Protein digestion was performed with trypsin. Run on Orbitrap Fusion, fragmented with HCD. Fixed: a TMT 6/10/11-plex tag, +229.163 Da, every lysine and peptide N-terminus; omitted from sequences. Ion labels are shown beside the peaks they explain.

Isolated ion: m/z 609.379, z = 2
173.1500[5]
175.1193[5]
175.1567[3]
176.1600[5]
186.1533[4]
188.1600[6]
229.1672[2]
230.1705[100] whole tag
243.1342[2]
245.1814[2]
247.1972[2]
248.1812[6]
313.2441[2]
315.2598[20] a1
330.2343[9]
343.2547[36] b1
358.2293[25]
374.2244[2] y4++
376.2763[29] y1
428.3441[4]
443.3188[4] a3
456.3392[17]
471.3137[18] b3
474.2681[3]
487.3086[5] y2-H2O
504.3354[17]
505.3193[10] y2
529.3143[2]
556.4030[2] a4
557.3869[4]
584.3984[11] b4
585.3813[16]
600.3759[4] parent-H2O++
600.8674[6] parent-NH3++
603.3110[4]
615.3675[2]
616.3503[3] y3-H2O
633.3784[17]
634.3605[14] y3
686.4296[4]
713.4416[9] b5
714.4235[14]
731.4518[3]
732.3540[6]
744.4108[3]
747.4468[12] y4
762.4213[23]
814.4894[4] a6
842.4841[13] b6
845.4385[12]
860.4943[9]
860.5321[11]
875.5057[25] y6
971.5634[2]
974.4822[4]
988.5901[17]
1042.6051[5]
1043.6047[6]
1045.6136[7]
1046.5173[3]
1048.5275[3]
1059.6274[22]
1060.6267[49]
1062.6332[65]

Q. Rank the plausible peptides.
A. IGAIEEK
Estimated probability: 0.90

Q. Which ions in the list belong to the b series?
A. b1, b3, b4, b5 and b6.